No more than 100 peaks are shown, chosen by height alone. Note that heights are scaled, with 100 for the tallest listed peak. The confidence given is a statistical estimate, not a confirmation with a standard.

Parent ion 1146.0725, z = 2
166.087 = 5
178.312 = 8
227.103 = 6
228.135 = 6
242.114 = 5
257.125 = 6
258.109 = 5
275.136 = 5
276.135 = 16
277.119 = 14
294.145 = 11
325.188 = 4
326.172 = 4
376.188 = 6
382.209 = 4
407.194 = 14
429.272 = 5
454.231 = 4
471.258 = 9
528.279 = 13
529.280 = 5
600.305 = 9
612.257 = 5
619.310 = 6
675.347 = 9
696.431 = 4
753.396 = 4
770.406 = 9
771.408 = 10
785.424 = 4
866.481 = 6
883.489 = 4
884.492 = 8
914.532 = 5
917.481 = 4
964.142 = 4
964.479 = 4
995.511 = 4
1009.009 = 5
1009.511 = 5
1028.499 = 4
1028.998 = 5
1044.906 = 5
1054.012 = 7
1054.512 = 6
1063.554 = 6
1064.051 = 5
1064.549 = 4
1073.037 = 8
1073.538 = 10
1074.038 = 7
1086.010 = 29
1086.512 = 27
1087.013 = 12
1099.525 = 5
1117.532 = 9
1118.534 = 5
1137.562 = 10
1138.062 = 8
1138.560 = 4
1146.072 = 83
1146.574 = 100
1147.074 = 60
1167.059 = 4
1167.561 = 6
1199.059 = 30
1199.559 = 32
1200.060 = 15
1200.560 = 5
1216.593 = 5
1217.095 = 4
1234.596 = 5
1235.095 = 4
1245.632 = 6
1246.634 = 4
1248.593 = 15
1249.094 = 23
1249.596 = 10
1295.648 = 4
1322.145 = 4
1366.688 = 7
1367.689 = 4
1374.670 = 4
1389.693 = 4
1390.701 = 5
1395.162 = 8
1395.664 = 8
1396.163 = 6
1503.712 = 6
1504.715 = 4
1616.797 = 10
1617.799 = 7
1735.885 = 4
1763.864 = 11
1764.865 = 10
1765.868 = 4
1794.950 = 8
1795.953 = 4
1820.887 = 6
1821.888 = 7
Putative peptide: SNVTDEMRIAKEEIFGPVQQ
Conf.: 99%
Modified residues: none; Theoretical neutral mass: 2290.1263 Da; Mass error: +1.8 ppm; Bonds covered: 9 of 19; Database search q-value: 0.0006; Species: Homo sapiens; Measured neutral mass: 2290.130 Da
Fragment annotation: y2-H2O (257.125) | y2-NH3 (258.109) | y2 (275.136) | PVQ internal (325.188) | GPVQ internal (382.209) | y4-NH3 (454.231) | y4 (471.258) | y5 (528.279) | y5 13C (529.280) | y6 (675.347) | y7-NH3 (771.408) | y8 (917.481) | b18^2+ (1009.009) | b18^2+ 13C (1009.511) | b19^2+ (1073.037) | b19^2+ 13C (1073.538) | b19^2+ 13C2 (1074.038) | b10-H2O (1099.525) | b10 (1117.532) | b10 13C (1118.534) | prec-NH3^2+ (1137.562) | prec-NH3^2+ 13C (1138.062) | prec-NH3^2+ 13C2 (1138.560) | prec^2+ (1146.072) | prec^2+ 13C (1146.574) | prec^2+ 13C2 (1147.074) | b11 (1245.632) | b11 13C (1246.634) | b12 (1374.670) | b13 (1503.712) | b13 13C (1504.715) | b14 (1616.797) | b14 13C (1617.799) | b15 (1763.864) | b15 13C (1764.865) | b15 13C2 (1765.868) | b16 (1820.887) | b16 13C (1821.888)

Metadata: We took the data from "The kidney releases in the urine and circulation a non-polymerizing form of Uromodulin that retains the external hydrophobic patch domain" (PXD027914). organism=Homo sapiens. Experimental condition: method: Orbitrap Fusion Lumos, chymotrypsin digest, EThcD. Digestion protease: chymotrypsin. Fragmentation technique: HCD.